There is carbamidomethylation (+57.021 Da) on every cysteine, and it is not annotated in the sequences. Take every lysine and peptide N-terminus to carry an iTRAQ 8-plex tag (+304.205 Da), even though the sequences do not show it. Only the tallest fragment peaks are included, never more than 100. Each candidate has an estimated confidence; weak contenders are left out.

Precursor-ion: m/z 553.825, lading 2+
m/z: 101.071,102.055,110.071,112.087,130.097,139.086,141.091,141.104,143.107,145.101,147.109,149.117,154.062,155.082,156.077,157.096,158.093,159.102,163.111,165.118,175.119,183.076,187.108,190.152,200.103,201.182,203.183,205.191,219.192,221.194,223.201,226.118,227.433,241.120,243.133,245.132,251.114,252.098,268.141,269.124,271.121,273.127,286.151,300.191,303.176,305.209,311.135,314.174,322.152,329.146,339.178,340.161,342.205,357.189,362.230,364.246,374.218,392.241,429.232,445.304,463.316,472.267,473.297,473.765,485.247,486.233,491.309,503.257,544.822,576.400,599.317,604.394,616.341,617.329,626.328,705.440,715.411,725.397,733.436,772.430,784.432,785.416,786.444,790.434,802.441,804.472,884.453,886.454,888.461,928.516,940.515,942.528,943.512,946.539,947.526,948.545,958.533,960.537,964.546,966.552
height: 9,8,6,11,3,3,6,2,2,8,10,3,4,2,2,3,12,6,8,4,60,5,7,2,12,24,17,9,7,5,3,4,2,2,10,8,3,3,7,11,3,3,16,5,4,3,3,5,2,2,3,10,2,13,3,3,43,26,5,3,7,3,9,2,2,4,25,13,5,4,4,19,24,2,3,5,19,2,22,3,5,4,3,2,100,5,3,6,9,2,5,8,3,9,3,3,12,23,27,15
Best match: SVLEAQR
Confidence: 0.99
Elemental formula: C40[13C]7H83N14[15N]O15
Stretches of unproven order: none
Peak identities:
Imm-Q: 101.071
Imm-E: 102.055
Imm-R-17: 112.087
y1-17: 158.093
y1: 175.119
y2-17: 286.151
y2: 303.176
tag ion: 305.209
EAQ-18 internal: 311.135
EAQ internal: 329.146
y3-17: 357.189
a1: 364.246
y3: 374.218
b1: 392.241
a2: 463.316
b2-18: 473.297
y4-18: 485.247
y4-17: 486.233
b2: 491.309
y4: 503.257
prec-18(2+): 544.822
a3: 576.400
y5-17: 599.317
b3: 604.394
y5: 616.341
a4: 705.440
y6: 715.411
b4: 733.436
b5: 804.472

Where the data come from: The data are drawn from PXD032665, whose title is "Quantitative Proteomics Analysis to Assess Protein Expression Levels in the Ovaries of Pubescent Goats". The sample was obtained from Capra hircus. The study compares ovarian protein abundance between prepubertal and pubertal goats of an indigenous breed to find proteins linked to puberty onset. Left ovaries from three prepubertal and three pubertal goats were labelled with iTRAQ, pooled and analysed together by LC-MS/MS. Conditions of this sample: strain: Anhui white goat; material: ovary; itraq mix: prepubertal and pubertal ovaries. Proteolytic enzyme: trypsin. The data come from Q Exactive HF.